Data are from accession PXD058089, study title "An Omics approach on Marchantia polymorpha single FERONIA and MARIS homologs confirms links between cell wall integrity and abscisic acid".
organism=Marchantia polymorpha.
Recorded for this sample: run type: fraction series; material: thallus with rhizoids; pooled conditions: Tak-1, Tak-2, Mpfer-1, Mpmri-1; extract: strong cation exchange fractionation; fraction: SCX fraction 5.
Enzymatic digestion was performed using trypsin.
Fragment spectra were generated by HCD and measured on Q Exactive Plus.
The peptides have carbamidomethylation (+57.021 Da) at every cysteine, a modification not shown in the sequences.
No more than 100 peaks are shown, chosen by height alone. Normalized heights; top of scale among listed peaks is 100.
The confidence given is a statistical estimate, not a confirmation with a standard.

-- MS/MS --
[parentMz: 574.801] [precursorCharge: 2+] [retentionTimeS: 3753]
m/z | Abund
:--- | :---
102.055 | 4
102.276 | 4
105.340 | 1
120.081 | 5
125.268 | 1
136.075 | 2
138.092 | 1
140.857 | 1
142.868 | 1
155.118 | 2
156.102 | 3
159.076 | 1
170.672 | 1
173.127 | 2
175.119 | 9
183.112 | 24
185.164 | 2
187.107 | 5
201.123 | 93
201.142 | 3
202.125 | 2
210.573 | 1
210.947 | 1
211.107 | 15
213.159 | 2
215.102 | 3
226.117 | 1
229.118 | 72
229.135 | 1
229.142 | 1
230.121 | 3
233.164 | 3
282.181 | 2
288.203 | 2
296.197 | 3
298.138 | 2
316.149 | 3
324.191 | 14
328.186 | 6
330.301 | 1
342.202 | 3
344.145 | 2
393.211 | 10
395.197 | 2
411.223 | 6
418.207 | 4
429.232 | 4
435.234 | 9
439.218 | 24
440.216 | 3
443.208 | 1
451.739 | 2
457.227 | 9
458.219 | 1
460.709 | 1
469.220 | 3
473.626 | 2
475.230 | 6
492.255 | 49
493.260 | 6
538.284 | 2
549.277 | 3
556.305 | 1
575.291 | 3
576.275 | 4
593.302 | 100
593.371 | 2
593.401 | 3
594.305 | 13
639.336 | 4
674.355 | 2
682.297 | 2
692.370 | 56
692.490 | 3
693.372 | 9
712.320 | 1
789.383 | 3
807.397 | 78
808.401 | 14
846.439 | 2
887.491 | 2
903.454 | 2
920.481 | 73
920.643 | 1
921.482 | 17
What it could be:
1. EVLDVTGPYR, confident
Molecular formula: C51H81N13O17
Monoisotopic mass: 1147.5873 Da
Intensity explained: 86%
Cleavages seen: 7 of 9
Residues whose order the peaks leave open: E1-V2, P8-Y9
Matched peaks:
y1+: 175.12
y3+: 435.23
y4+: 492.26
y5+: 593.30
y6+: 692.37
y7+: 807.40
y8+: 920.48
b2+: 229.12
b3+: 342.20
b4+: 457.23
y3-NH3+: 418.21
y4-NH3+: 475.23
y6-H2O+: 674.36
y7-H2O+: 789.38
y7-H2O++: 395.20
y8-NH3+: 903.45
y8-H2O++: 451.74
b2-H2O+: 211.11
b3-H2O+: 324.19
b4-H2O+: 439.22
b5-H2O+: 538.28
b6-H2O+: 639.34
a1+: 102.06
a2+: 201.12
a4+: 429.23
TG internal: 159.08
VL-CO internal: 185.16
DV-CO internal: 187.11
VL internal: 213.16
DV internal: 215.10
DVT-H2O internal: 298.14
DVT internal: 316.15
VLD internal: 328.19
immonium Y: 136.08
a2+ isotope: 202.13
b2+ isotope: 230.12
y4+ isotope: 493.26
y5+ isotope: 594.31
y6+ isotope: 693.37
y7+ isotope: 808.40
y8+ isotope: 921.48